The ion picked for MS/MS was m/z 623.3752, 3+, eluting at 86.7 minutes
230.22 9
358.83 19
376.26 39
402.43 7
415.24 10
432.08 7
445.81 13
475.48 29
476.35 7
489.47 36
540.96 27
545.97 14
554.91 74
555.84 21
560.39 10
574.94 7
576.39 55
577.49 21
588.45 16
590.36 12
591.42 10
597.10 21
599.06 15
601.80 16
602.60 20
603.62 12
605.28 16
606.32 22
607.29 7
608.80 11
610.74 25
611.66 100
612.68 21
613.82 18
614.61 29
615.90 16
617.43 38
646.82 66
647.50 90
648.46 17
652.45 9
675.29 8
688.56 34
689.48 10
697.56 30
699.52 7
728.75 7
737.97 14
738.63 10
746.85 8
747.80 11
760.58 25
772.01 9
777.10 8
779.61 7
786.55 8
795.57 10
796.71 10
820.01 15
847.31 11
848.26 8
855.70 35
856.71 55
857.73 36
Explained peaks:
- 376.26: y1
- 475.48: y2
- 576.39: y3
- 647.50: y4
- 760.58: y5
- 358.83: b2++
- 402.43: b3++
- 489.47: b5++
- 554.91: b6++
- 611.66: b7++
- 646.82: b8++
- 697.56: b9++
- 746.85: b10++
- 699.52: b2-NH3
- 786.55: b3-NH3
- 688.56: a2
- 617.43: precursor-H2O+++
- 476.35: y2 isotope
- 577.49: y3 isotope
- 648.46: y4 isotope
ID: [+229.1629]-K[+229.1629]ESSSMLATVK[+229.1629] (99%)
PTMs: a TMT 6/10/11-plex tag on the N-terminus, a TMT 6/10/11-plex tag on K1 and a TMT 6/10/11-plex tag on K11 | Calculated mass: 1867.1057 Da | Error: -1.0 ppm | Matched intensity: 51% | Backbone bonds with an ion: 8 of 10 | Protein: Protein ITPRID2 (ITPRID2, P28290) | Precursor neutral mass: 1867.104 Da

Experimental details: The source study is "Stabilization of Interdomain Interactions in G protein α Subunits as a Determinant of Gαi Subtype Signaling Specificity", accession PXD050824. The sample under study is from Homo sapiens. Proteins were proteolysed with trypsin. MS/MS on Orbitrap Fusion, fragmentation by CID. Low-resolution MS/MS; allow 0.5 m/z on fragment masses.